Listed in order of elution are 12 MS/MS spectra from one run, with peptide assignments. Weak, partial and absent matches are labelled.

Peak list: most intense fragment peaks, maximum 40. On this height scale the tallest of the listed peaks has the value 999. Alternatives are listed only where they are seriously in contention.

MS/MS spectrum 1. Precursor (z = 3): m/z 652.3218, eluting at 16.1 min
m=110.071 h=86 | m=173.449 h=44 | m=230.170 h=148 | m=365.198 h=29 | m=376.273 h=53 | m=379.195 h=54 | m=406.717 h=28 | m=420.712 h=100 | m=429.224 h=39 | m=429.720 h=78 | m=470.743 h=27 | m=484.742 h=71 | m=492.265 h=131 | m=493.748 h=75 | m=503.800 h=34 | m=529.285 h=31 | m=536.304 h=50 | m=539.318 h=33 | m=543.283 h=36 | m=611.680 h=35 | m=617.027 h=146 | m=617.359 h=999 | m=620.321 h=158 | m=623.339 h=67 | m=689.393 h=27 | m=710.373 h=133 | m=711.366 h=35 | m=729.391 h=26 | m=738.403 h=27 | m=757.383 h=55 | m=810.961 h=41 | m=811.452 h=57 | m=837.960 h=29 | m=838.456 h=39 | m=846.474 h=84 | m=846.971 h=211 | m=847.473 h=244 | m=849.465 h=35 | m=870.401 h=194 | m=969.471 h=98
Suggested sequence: [TMT6plex]-FDQHTQVC[Carbamidomethyl]SSC[Carbamidomethyl]K[TMT6plex]
Reliability: very high
Molecular formula: C76[13C]8H133N21[15N]2O26S2
Peaks accounted for: 376.273: y1 | 536.304: y2 | 623.339: y3 | 710.373: y4 | 870.401: y5 | 969.471: y6 | 492.265: b2 | 620.321: b3 | 757.383: b4 | 379.195: b4²⁺ | 429.720: b5²⁺ | 493.748: b6²⁺ | 543.283: b7²⁺ | 420.712: b5-H2O²⁺ | 484.742: b6-H2O²⁺ | 729.391: a4 | 110.071: imm(H) | 230.170: whole tag

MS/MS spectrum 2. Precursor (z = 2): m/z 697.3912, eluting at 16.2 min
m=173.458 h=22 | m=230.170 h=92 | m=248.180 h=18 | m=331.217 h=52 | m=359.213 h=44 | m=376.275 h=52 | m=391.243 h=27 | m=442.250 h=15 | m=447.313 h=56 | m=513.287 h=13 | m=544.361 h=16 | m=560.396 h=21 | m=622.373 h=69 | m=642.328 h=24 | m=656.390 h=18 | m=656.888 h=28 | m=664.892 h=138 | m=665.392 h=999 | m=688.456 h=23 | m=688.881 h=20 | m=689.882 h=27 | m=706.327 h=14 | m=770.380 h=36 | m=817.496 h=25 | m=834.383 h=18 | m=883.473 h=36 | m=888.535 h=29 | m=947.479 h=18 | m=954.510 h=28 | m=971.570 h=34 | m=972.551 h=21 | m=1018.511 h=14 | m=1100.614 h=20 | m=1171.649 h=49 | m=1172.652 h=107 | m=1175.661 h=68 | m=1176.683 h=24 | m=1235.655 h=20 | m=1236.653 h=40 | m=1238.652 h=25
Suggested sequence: [TMT6plex]-EM[Oxidation]AEQIAK[TMT6plex]
Reliability: very high
Molecular formula: C54[13C]8H106N12[15N]2O19S
Peaks accounted for: 376.275: y1 | 447.313: y2 | 560.396: y3 | 688.456: y4 | 817.496: y5 | 888.535: y6 | 359.213: b1 | 706.327: b4 | 834.383: b5 | 947.479: b6 | 1018.511: b7 | 971.570: y7-CH4SO | 442.250: b2-CH4SO | 513.287: b3-CH4SO | 642.328: b4-CH4SO | 883.473: b6-CH4SO | 954.510: b7-CH4SO | 331.217: a1 | 665.392: parent-CH4SO²⁺ | 688.881: parent-NH3²⁺ | 230.170: whole tag

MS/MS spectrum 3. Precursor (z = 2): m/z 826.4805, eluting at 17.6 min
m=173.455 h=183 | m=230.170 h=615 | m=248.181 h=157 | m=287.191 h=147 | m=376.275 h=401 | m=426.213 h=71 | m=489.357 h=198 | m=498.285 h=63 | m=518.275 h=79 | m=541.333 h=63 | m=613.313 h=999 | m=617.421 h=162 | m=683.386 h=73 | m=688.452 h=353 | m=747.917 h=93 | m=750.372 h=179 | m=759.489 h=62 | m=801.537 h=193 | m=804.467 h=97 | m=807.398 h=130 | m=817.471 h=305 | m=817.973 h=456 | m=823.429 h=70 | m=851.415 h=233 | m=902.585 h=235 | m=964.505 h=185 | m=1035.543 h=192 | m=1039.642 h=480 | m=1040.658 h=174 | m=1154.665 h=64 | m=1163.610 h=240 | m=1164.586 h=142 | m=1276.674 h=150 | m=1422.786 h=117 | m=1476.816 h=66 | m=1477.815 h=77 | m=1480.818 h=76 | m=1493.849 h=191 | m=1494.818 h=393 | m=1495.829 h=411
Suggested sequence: [TMT6plex]-GPNDHTIAQIK[TMT6plex]
Reliability: very high
Molecular formula: C67[13C]8H124N18[15N]2O21
Peaks accounted for: 376.275: y1 | 489.357: y2 | 617.421: y3 | 688.452: y4 | 801.537: y5 | 902.585: y6 | 1039.642: y7 | 1154.665: y8 | 683.386: y10²⁺ | 287.191: b1 | 498.285: b3 | 613.313: b4 | 750.372: b5 | 851.415: b6 | 426.213: b6²⁺ | 964.505: b7 | 1035.543: b8 | 518.275: b8²⁺ | 1163.610: b9 | 1276.674: b10 | 823.429: a6 | 817.471: parent-H2O²⁺ | 817.973: parent-NH3²⁺ | 230.170: whole tag

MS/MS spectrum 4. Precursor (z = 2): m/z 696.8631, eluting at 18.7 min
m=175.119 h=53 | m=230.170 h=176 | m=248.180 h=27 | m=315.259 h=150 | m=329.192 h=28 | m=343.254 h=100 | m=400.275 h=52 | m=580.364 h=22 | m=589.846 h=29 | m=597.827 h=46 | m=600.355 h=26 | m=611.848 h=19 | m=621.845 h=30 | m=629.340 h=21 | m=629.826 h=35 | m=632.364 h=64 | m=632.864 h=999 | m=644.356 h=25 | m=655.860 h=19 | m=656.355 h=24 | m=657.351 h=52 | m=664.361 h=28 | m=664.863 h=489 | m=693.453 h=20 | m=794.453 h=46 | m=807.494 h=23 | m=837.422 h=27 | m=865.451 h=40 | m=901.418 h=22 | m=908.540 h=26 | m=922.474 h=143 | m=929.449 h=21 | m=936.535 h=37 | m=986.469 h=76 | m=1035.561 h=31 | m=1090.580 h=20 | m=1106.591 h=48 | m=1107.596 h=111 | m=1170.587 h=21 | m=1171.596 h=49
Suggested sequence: [TMT6plex]-IGPM[Oxidation]LNEM[Oxidation]AR
Reliability: high
Molecular formula: C55[13C]4H102N15[15N]O18S2
Peaks accounted for: 175.119: y1 | 343.254: b1 | 400.275: b2 | 644.356: b4 | 329.192: y3-CH4SO | 929.449: y8-CH4SO | 986.469: y9-CH4SO | 580.364: b4-CH4SO | 693.453: b5-CH4SO | 807.494: b6-CH4SO | 936.535: b7-CH4SO | 315.259: a1 | 664.863: parent-CH4SO²⁺ | 230.170: whole tag

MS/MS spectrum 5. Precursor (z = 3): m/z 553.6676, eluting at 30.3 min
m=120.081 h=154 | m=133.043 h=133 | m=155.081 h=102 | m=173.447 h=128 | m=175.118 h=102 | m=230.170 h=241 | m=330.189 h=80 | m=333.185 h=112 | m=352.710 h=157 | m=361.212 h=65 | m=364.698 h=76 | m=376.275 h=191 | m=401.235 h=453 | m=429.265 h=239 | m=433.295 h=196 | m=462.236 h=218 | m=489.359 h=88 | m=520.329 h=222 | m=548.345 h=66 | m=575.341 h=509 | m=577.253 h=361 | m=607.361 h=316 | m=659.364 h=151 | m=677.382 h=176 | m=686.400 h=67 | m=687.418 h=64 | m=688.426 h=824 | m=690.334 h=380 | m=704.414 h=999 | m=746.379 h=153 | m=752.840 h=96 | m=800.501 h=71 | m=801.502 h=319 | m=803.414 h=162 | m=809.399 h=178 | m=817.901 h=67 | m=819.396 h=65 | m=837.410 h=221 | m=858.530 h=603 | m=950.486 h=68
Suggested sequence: [TMT6plex]-MTLLLGPPSSGK[TMT6plex]
Reliability: moderate
Lower-ranked matches: [TMT6plex]-MTLILGPPSSGK[TMT6plex] - very low
Mass alone cannot separate the I and L versions.
Peaks accounted for, taking the likeliest candidate: 376.275: y1 | 433.295: y2 | 520.329: y3 | 607.361: y4 | 704.414: y5 | 352.710: y5²⁺ | 401.235: y6²⁺ | 361.212: b1 | 575.341: b3 | 688.426: b4 | 801.502: b5 | 858.530: b6 | 686.400: y5-H2O | 155.081: internal GP | 230.170: whole tag

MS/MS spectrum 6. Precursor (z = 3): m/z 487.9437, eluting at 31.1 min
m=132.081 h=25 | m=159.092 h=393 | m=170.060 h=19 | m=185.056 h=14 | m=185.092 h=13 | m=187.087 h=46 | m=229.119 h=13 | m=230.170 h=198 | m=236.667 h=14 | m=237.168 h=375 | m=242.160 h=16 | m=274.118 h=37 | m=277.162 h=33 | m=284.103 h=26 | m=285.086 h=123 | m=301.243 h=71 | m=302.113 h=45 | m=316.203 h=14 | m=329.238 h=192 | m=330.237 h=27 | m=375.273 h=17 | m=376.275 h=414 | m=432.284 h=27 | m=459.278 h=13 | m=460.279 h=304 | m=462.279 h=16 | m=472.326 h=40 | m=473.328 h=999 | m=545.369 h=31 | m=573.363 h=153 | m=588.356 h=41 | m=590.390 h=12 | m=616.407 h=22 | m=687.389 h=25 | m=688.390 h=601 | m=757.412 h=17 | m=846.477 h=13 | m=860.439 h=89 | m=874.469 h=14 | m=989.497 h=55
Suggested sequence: [TMT6plex]-VMLDWDPK[TMT6plex]
Reliability: very high
Molecular formula: C62[13C]8H110N12[15N]2O17S
Peaks accounted for: 376.275: y1 | 473.328: y2 | 237.168: y2²⁺ | 588.356: y3 | 329.238: b1 | 460.279: b2 | 573.363: b3 | 688.390: b4 | 874.469: b5 | 989.497: b6 | 757.412: y4-NH3 | 301.243: a1 | 432.284: a2 | 545.369: a3 | 846.477: a5 | 229.119: internal LD | 274.118: internal DW-CO | 302.113: internal DW | 159.092: imm(W) | 230.170: whole tag

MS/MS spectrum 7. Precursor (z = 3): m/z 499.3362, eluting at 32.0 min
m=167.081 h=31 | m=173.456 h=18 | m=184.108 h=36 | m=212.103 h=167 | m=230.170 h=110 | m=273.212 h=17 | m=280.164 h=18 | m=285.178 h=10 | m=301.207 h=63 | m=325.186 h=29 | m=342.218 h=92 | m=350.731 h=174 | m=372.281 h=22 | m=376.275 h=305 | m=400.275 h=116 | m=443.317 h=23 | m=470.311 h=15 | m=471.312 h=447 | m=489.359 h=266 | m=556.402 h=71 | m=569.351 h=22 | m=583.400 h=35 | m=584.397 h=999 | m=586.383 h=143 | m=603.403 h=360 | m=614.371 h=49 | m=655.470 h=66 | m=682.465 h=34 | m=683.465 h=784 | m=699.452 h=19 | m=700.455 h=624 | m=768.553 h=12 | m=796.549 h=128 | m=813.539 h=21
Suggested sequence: [TMT6plex]-AVALVLPNLK[TMT6plex]
Reliability: very high
Molecular formula: C65[13C]8H128N14[15N]2O16
Peaks accounted for: 376.275: y1 | 489.359: y2 | 603.403: y3 | 700.455: y4 | 350.731: y4²⁺ | 813.539: y5 | 301.207: b1 | 400.275: b2 | 471.312: b3 | 584.397: b4 | 683.465: b5 | 796.549: b6 | 342.218: y4-NH3²⁺ | 273.212: a1 | 372.281: a2 | 443.317: a3 | 556.402: a4 | 655.470: a5 | 768.553: a6 | 184.108: internal PN-CO | 212.103: internal PN | 325.186: internal LPN | 230.170: whole tag

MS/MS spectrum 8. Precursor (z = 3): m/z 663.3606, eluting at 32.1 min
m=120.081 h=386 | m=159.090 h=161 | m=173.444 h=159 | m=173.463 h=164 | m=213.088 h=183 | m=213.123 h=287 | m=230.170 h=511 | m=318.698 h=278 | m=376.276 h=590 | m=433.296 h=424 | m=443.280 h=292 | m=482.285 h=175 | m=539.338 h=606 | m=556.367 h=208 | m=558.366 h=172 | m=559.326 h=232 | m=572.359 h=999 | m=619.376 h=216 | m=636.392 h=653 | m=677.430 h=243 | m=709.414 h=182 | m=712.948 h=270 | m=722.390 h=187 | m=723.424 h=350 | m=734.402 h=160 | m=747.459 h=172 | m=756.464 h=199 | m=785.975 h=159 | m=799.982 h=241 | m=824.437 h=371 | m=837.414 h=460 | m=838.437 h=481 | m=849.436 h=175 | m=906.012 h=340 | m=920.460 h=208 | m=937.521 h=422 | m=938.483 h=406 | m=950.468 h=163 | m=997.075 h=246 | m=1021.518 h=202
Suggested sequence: [TMT6plex]-LTDYDTLLDNIHGLR
Reliability: very high
Molecular formula: C85[13C]4H143N22[15N]O28
Peaks accounted for: 482.285: y4 | 709.414: y6 | 824.437: y7 | 937.521: y8 | 559.326: b3 | 722.390: b4 | 837.414: b5 | 938.483: b6 | 920.460: b6-H2O | 230.170: whole tag

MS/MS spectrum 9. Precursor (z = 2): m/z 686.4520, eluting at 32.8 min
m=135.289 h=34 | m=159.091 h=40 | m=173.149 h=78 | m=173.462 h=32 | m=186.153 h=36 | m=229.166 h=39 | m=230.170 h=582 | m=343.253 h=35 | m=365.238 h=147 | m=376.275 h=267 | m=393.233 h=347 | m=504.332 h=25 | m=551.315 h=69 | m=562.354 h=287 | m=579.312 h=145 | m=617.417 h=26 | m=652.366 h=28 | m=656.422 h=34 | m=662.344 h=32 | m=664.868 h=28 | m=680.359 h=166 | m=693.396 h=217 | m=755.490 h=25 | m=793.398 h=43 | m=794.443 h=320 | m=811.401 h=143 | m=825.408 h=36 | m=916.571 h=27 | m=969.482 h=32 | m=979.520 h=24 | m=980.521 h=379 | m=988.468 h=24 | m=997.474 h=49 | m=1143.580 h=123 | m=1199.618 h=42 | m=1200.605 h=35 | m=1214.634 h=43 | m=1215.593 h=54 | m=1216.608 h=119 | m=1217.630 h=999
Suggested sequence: [TMT6plex]-LLAEVLQK[TMT6plex]
Reliability: high
Molecular formula: C58[13C]8H116N12[15N]2O16
Peaks accounted for: 376.275: y1 | 504.332: y2 | 617.417: y3 | 916.571: y6 | 343.253: b1 | 656.422: b4 | 755.490: b5 | 230.170: whole tag

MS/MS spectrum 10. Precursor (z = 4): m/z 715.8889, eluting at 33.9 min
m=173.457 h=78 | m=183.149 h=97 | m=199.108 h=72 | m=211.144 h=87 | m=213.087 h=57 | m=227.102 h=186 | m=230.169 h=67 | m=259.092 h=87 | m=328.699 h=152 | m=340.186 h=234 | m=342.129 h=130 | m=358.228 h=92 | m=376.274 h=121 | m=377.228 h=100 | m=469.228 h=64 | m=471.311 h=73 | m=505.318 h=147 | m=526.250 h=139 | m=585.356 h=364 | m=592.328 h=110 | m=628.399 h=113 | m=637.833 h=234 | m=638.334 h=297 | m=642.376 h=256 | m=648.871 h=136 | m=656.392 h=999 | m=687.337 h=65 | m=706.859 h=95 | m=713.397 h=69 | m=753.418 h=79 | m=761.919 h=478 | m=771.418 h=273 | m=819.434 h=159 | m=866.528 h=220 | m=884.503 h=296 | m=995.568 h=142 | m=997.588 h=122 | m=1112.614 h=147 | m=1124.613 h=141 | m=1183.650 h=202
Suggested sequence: [TMT6plex]-QLNAPLEEVDPEIADIIEHEK[TMT6plex]
Reliability: very high
Molecular formula: C121[13C]8H208N28[15N]2O42
Peaks accounted for: 376.274: y1 | 505.318: y2 | 642.376: y3 | 771.418: y4 | 884.503: y5 | 997.588: y6 | 1112.614: y7 | 1183.650: y8 | 592.328: y8²⁺ | 648.871: y9²⁺ | 713.397: y10²⁺ | 761.919: y11²⁺ | 819.434: y12²⁺ | 358.228: b1 | 471.311: b2 | 585.356: b3 | 656.392: b4 | 866.528: b6 | 995.568: b7 | 1124.613: b8 | 628.399: a4 | 183.149: internal PL-CO | 199.108: internal PE-CO | 211.144: internal PL | 213.087: internal DP | 227.102: internal PE | 259.092: internal EE | 340.186: internal PLE | 342.129: internal DPE | 469.228: internal PLEE | 526.250: internal PEIAD | 230.169: whole tag

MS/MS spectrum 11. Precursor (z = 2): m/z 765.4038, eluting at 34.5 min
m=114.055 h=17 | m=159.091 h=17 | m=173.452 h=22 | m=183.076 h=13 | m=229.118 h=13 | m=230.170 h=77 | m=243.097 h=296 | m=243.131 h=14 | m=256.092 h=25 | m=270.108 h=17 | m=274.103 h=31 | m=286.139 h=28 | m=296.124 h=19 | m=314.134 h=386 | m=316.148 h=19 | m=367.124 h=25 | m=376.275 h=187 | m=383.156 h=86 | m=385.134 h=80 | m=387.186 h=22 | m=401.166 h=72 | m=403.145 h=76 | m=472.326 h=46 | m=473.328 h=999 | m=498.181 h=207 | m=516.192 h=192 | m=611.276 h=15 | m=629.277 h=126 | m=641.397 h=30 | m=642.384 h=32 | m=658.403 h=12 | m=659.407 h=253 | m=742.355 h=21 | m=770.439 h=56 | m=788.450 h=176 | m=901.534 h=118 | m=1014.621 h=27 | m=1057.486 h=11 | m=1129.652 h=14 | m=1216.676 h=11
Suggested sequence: [Acetyl]-AEASDLLEWPK[TMT6plex]
Reliability: very high
Molecular formula: C67[13C]4H109N14[15N]O22
Peaks accounted for: 376.275: y1 | 473.328: y2 | 659.407: y3 | 788.450: y4 | 901.534: y5 | 1014.621: y6 | 1129.652: y7 | 1216.676: y8 | 114.055: b1 | 243.097: b2 | 314.134: b3 | 401.166: b4 | 516.192: b5 | 629.277: b6 | 742.355: b7 | 1057.486: b9 | 641.397: y3-H2O | 642.384: y3-NH3 | 770.439: y4-H2O | 296.124: b3-H2O | 383.156: b4-H2O | 498.181: b5-H2O | 286.139: a3 | 229.118: internal DL | 256.092: internal ASD-H2O | 274.103: internal ASD | 316.148: internal SDL | 387.186: internal ASDL | 403.145: internal EASD | 159.091: imm(W) | 230.170: whole tag

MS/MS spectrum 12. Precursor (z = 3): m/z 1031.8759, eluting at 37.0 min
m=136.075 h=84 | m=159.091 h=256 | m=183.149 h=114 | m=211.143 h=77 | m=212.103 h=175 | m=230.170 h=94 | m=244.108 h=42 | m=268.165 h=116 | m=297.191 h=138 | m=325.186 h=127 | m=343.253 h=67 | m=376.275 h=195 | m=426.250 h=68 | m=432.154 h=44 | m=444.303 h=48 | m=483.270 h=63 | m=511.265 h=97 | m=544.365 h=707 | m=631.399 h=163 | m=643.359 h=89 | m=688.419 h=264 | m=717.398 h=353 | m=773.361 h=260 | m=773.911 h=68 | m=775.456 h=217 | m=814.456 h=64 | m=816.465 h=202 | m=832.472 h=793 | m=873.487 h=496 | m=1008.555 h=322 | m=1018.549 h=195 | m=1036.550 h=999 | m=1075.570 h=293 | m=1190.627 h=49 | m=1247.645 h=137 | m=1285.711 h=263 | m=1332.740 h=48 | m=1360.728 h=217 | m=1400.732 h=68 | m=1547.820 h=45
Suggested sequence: [TMT6plex]-LTGTDVGYPGGLWFDPLGWGSGSPAK[TMT6plex]
Reliability: very high
Molecular formula: C139[13C]8H215N31[15N]2O40
Peaks accounted for: 376.275: y1 | 544.365: y3 | 631.399: y4 | 688.419: y5 | 775.456: y6 | 832.472: y7 | 1018.549: y8 | 1075.570: y9 | 1285.711: y11 | 643.359: y11²⁺ | 1400.732: y12 | 343.253: b1 | 444.303: b2 | 717.398: b5 | 816.465: b6 | 873.487: b7 | 1036.550: b8 | 1190.627: b10 | 1247.645: b11 | 1360.728: b12 | 814.456: y7-H2O | 1008.555: a8 | 1332.740: a12 | 183.149: internal PL-CO | 211.143: internal PL | 212.103: internal PGG | 244.108: internal GW | 268.165: internal PLG | 325.186: internal PGGL | 511.265: internal PGGLW | 136.075: imm(Y) | 159.091: imm(W) | 230.170: whole tag

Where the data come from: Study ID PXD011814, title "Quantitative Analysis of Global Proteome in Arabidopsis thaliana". Material from Arabidopsis thaliana was analysed. Quantitative proteomics of Arabidopsis thaliana seedlings comparing the gr1 mutant with wild type. Samples were TMT 6-plex labelled, pooled and fractionated by high pH reverse-phase HPLC, so each run is one fraction of the mixed sample. The sample: material: seedling. Peptides were produced with trypsin as the protease. Setup: Q Exactive, HCD.